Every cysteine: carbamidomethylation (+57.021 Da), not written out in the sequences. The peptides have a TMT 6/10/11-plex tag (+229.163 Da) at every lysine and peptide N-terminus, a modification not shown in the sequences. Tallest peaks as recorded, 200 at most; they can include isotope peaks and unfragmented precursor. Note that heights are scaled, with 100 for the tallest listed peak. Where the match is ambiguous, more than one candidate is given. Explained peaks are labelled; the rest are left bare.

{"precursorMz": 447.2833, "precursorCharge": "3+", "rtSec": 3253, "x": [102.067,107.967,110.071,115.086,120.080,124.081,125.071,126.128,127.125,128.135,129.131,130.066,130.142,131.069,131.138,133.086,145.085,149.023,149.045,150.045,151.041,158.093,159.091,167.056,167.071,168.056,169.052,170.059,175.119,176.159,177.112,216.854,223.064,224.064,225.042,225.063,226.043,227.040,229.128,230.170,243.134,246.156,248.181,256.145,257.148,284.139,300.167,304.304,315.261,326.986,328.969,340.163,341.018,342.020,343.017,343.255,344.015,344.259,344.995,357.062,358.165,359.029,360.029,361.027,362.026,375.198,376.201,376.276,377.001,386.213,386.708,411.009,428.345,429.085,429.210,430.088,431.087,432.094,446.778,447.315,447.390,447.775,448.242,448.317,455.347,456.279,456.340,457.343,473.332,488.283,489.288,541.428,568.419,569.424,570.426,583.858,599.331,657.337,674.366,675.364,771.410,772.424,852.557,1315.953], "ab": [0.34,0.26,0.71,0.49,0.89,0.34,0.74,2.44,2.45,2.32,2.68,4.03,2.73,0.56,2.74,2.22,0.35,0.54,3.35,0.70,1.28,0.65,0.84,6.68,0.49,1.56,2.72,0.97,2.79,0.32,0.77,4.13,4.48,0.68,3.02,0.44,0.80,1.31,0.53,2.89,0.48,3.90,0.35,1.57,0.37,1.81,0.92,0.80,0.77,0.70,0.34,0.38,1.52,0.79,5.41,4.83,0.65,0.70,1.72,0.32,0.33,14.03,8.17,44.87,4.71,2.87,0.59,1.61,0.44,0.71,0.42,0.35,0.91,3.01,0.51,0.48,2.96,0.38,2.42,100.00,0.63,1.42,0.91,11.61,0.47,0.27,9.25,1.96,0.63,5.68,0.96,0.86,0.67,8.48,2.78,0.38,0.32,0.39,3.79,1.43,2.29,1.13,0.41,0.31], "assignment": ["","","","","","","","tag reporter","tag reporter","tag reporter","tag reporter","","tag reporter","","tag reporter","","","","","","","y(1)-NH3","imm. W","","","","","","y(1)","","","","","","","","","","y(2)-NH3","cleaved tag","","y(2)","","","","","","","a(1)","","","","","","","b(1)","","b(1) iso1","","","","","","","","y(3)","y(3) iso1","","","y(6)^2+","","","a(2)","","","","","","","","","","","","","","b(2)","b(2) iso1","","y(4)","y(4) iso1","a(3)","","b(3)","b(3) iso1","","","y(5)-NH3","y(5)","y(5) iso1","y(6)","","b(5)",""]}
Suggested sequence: LLLPWLEAR
Assignment confidence: 99%
PTMs: only the fixed ones
Elemental formula: C62[13C]4H107N14[15N]O14
Calculated monoisotopic mass: 1338.8226 Da
Cleavages seen: 8 of 8
Source protein: Clathrin heavy chain 1 (Cltc, P11442)
Observed mass: 1338.828 Da

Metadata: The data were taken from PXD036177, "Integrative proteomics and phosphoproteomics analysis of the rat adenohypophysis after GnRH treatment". Sample species: Rattus norvegicus. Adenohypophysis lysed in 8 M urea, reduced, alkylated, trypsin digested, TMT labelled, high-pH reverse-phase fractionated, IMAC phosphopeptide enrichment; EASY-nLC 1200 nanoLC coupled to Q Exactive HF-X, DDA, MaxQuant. The sample: material: adenohypophysis; multiplexed conditions: negative control and GnRH (gonadorelin) treated. The protein sample was treated with trypsin for digestion. The fragments were produced by HCD.